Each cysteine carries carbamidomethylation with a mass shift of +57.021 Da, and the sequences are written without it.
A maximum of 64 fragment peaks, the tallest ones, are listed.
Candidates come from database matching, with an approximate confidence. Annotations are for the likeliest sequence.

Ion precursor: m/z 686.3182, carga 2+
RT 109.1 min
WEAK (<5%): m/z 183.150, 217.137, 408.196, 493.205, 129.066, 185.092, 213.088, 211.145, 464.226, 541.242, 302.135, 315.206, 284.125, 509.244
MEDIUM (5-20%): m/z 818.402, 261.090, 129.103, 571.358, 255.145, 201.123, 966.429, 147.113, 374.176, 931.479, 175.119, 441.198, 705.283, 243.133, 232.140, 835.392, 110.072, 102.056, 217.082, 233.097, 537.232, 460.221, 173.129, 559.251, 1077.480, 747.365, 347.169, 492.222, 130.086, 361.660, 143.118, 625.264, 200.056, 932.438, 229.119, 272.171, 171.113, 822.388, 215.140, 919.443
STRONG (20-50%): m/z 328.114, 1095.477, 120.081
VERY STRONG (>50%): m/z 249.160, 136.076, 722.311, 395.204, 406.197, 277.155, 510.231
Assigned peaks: 102.06: imm E; 136.08: imm Y; 183.15: internal-IP-CO; 185.09: internal-PD-CO; 211.15: internal-IP; 213.09: internal-PD; 215.14: internal-IE-CO; 233.10: internal-EM-CO; 243.13: internal-IE; 249.16: a2; 261.09: internal-EM; 277.16: b2; 328.11: internal-PDN[Deamidated]; 361.66: y6²⁺; 374.18: internal-IEM; 395.20: y3; 406.20: b3; 441.20: internal-IPDN[Deamidated]; 492.22: y4-H2O; 493.21: y4-NH3; 509.24: a4; 510.23: y4; 537.23: b4; 625.26: y5; 705.28: y6-NH3; 722.31: y6; 747.37: b6; 835.39: y7; 966.43: y8; 1077.48: y9-H2O; 1095.48: y9
Call: YIEMIPDN[Deamidated]GRY
Match probability: 0.99
Calculated monoisotopic mass: 1370.6177 Da; Error: +3.1 ppm; Share of listed intensity explained: 73%; Source protein: RRM domain-containing protein (hrpf-1, Q9BIB7); Location: 539-549; Organism: Caenorhabditis elegans; Precursor neutral mass: 1370.622 Da; Residues the ladder does not order: Y1-I2, G9-Y11

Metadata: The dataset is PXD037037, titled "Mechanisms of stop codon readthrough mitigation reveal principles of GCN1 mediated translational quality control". Organisms in this study: Caenorhabditis elegans and Homo sapiens. The digestion used trypsin. Measured on Q Exactive HF (HCD).